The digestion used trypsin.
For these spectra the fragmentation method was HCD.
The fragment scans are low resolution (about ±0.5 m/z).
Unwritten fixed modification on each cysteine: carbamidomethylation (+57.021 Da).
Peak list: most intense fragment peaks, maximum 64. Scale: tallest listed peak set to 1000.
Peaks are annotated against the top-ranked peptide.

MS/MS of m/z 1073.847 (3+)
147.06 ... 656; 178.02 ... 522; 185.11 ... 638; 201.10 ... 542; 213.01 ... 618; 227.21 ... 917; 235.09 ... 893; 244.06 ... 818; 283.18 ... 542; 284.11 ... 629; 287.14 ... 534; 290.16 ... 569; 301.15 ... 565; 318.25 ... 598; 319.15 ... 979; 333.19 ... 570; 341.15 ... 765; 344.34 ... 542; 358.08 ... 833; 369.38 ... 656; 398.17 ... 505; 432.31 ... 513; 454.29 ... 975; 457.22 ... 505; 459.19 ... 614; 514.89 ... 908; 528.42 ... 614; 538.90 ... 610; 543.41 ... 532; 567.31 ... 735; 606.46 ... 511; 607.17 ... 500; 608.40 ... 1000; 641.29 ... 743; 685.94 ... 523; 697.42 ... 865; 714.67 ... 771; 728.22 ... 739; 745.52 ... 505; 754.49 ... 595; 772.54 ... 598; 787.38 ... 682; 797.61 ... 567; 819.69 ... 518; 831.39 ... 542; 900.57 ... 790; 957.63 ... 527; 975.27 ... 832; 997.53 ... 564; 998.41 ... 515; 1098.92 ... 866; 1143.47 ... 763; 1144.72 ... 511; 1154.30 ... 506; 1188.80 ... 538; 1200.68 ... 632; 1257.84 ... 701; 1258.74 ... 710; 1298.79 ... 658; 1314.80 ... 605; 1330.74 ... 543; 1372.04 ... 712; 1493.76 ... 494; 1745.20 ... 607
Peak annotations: nothing assigned
Match: unknown
Observed mass: 3218.519 Da